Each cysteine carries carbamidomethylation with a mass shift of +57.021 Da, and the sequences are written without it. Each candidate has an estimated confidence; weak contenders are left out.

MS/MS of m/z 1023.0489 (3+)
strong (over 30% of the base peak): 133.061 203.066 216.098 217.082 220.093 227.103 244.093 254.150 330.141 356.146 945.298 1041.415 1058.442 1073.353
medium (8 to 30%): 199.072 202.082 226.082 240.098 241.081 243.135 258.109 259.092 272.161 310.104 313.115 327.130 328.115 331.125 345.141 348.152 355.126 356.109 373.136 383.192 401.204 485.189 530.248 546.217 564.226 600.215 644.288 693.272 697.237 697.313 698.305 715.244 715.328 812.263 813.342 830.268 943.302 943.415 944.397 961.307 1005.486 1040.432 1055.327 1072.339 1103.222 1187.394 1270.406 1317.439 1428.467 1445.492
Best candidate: unidentified
Measured neutral mass: 3066.125 Da

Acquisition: Taxon: Borreliella burgdorferi. Conditions of this sample: run type: fraction series; strain: B31-5A4; extract: total proteome, high pH reversed-phase fractionation; fraction: fraction 4.